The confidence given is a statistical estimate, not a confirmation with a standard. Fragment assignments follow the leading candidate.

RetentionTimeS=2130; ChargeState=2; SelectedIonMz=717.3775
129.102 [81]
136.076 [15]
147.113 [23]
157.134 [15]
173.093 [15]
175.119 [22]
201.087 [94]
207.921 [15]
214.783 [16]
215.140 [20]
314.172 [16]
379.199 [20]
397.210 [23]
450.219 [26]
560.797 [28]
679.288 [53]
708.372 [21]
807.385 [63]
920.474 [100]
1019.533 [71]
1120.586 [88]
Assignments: y(8) 920.474; b(2) 201.087; y(10) 1120.586; y(1)-H2O 129.102; y(9) 1019.533; y(7) 807.385; y(6) 679.288; y(10)++ 560.797; y(4) 450.219; b(4)-H2O 397.210; y(1) 147.113; precursor-H2O++ 708.372; internal-IT 215.140; b(3) 314.172; a(2) 173.093
Assignment: EAITVIKNDSSEK
Reliability: confident, 99%
Other possibilities: nothing close
Modifications: none
Mass error: -0.3 ppm
Matched intensity: 87%
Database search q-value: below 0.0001
Source protein: Ribosomal protein (LOC101245686, A0A3Q7E9H4)
Position in protein: 17-29
Precursor neutral mass: 1432.740 Da
Stretches of unproven order: E1-A2, N8-D9, S10-E12

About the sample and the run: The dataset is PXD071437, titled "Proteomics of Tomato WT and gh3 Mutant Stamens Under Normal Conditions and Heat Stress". The origin of the sample is Solanum lycopersicum. The sample: strain: Micro-Tom; material: stamens from 10 mm floral buds. Proteins were subjected to digestion with trypsin. MS instrument: Q Exactive.